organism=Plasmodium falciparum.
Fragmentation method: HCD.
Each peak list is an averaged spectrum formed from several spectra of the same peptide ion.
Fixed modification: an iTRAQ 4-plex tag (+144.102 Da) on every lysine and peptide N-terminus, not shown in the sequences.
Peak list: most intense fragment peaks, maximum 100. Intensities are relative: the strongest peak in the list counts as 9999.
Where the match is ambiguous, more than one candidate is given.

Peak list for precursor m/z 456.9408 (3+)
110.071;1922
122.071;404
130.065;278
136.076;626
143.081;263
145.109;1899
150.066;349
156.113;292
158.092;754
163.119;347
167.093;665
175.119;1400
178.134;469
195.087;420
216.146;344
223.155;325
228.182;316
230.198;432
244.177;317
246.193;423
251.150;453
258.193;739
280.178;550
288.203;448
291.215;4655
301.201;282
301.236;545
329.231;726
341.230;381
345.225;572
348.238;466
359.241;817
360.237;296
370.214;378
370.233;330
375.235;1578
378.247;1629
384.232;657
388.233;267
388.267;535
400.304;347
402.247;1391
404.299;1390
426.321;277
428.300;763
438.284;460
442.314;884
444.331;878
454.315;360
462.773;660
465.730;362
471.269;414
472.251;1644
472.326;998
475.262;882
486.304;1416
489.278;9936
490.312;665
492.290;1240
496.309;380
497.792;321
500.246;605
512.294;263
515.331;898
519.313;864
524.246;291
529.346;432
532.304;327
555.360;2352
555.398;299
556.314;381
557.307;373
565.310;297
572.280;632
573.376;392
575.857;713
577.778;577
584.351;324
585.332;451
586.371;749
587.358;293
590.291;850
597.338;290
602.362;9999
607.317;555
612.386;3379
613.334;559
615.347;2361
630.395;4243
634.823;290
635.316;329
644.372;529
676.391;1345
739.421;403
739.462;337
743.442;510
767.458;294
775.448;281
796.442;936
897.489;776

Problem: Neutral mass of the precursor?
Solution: 1367.801 Da = 3 × (m/z − 1.00728).

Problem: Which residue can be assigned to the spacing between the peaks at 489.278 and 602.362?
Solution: The observed gap, 113.084, agrees with the residue mass of leucine or isoleucine (L/I), 113.084.

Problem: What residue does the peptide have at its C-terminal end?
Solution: Residue: arginine (R).

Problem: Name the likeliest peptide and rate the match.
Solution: LTLTGHINSIR
Assignment confidence: 99%
Alternative assignments: n/a

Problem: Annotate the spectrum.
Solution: immonium H 110.07 | cleaved tag 145.11 | y1-NH3 158.09 | internal-GH-CO 167.09 | y1 175.12 | internal-GH 195.09 | internal-HI-CO 223.16 | a1 230.20 | internal-HI 251.15 | b1 258.19 | y2 288.20 | b2-H2O 341.23 | b2 359.24 | y6 2+ 370.21 | y3 375.24 | b6 2+ 384.23 | a3 444.33 | b3-H2O 454.32 | y4-H2O 471.27 | y4-NH3 472.25 | b3 472.33 | y4 489.28 | b8 2+ 497.79 | b9-H2O 2+ 532.30 | b4-H2O 555.36 | y10 2+ 556.31 | b4 573.38 | y5-H2O 584.35 | y5-NH3 585.33 | y5 602.36 | b5-H2O 612.39 | b5 630.40 | y6 739.42 | a6 739.46 | b6 767.46 | y7 796.44 | y8 897.49

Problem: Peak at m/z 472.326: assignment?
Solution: Peak at m/z 472.326, assigned b3: the first 3 residues (LTL), charge 1+.

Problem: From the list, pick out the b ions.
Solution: b1, b2, b3, b4, b5, b6 and b8.